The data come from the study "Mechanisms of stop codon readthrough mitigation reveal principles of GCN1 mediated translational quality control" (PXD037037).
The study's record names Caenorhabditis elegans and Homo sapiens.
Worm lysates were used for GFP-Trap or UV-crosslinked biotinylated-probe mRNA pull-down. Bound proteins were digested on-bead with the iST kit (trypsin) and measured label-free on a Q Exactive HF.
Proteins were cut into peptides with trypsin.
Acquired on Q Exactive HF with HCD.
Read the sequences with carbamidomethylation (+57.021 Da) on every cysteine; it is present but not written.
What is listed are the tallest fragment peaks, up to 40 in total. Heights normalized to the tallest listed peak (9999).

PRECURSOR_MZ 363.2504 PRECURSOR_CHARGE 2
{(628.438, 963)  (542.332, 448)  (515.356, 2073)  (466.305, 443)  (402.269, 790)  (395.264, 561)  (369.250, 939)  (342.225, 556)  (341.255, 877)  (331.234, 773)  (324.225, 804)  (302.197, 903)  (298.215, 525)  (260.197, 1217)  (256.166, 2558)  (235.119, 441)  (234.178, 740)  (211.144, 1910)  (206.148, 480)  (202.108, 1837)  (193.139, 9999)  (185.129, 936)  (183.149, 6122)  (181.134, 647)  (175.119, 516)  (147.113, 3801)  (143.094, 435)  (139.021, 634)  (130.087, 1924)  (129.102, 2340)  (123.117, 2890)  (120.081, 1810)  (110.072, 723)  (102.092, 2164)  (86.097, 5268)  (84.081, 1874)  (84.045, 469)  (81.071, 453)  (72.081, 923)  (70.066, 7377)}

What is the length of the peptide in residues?
Residues: 7.

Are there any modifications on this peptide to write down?
None.

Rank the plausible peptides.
{"PILAAIK": "98%"}

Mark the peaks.
70.07 = immonium P, 183.15 = a2, 86.10 = immonium L/I, 147.11 = y1, 256.17 = internal LAA, 129.10 = y1-H2O, 515.36 = y5, 130.09 = y1-NH3, 211.14 = b2, 84.08 = immonium K-NH3, 260.20 = y2, 628.44 = y6, 369.25 = internal ILAA, 185.13 = internal LA, 324.23 = b3, 402.27 = y4, 331.23 = y3, 395.26 = b4, 298.22 = internal ILA, 466.31 = b5

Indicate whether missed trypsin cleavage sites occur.
Zero.